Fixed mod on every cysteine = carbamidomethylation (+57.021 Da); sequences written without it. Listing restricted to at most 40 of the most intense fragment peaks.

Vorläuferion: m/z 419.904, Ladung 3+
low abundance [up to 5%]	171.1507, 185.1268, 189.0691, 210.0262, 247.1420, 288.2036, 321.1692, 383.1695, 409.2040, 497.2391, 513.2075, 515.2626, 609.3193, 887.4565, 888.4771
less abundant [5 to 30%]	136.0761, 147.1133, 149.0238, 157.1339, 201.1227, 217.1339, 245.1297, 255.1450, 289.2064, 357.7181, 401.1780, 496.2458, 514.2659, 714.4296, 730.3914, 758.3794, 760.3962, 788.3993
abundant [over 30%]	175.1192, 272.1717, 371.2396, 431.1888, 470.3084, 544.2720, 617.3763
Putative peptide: LRSLFPEGNPK - 45%
Assignments: 544.2720 = y5; 470.3084 = b4; 431.1888 = int. FPEG; 617.3763 = b5; 788.3993 = y7; 201.1227 = int. SL; 714.4296 = b6; 217.1339 = int. FP-CO; 147.1133 = y1; 357.7181 = b6²⁺; 245.1297 = int. FP; 321.1692 = y6²⁺

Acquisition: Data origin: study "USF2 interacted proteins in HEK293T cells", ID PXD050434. Taxonomy: Homo sapiens. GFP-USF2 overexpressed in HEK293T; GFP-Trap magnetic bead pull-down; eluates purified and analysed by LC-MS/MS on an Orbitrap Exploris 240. The sample: strain: HEK293T; material: cells; genotype: overexpression of GFP-USF2; treatment: GFP-Trap pull-down (bait GFP-USF2); extract: GFP-Trap eluate. Proteolytic enzyme: trypsin. The mass spectrometer used was Orbitrap Exploris 240, with HCD as the fragmentation method.